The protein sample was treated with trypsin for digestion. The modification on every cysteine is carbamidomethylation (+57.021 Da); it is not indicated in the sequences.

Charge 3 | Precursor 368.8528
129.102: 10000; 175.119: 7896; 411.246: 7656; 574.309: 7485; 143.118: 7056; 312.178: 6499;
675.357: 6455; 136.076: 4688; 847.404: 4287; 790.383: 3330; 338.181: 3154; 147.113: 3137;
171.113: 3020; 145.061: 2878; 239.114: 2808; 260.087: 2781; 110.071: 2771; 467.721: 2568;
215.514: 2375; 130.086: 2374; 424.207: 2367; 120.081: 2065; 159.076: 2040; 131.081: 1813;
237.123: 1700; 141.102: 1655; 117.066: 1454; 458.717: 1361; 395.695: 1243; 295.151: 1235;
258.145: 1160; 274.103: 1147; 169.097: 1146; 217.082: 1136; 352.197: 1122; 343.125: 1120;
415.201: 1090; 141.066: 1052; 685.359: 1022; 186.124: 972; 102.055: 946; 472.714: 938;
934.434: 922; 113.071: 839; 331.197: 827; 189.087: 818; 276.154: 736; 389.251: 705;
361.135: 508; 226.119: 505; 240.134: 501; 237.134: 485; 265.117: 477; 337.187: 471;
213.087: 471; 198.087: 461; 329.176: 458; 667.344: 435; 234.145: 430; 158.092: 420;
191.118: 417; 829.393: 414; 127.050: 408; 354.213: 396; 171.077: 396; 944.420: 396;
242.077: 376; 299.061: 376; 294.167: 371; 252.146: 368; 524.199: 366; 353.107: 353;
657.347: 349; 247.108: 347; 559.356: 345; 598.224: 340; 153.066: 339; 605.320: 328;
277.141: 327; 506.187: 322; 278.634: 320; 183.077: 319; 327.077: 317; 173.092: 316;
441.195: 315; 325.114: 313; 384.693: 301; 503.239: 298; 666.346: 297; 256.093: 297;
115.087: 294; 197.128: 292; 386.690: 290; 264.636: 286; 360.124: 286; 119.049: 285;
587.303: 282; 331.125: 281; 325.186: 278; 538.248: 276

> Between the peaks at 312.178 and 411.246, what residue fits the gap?
Taking the difference yields 99.068, in agreement with valine (V), residue mass 99.068.

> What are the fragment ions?
imm H at 110.071, int SG-CO at 117.066, int SG-H2O at 127.050, int AS-CO at 131.081, imm Y at 136.076, int AS-H2O at 141.066, a2 at 143.118, int SG at 145.061, y1-NH3 at 158.092, int AS at 159.076, b2 at 171.113, y1 at 175.119, int DT-CO at 189.087, int DT at 217.082, int TY-CO at 237.123, int VH at 237.134, b3-H2O at 240.134, int SGD-H2O at 242.077, int TY-H2O at 247.108, int GDT-H2O at 256.093, b3 at 258.145, int SGD at 260.087, int TY at 265.117, int GDT at 274.103, y2-H2O at 294.167, y2-NH3 at 295.151, y2 at 312.178, y5-H2O 2+ at 329.176, int ASGD at 331.125, y5 2+ at 338.181, int SGDT at 361.135, y6-H2O 2+ at 386.690, y6 2+ at 395.695, y3 at 411.246, y7-H2O 2+ at 415.201, y7 2+ at 424.207, y8-H2O 2+ at 458.717, y8 2+ at 467.721, y9 2+ at 503.239, y4 at 574.309, y5-H2O at 657.347, y5 at 675.357, y6 at 790.383, y7-H2O at 829.393, y7 at 847.404, y8 at 934.434

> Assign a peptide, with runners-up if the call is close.
1. VASGDTYVHR: 0.99

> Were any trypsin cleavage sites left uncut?
Zero missed sites.

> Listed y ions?
y1, y2, y3, y4, y5, y6, y7, y8 and y9.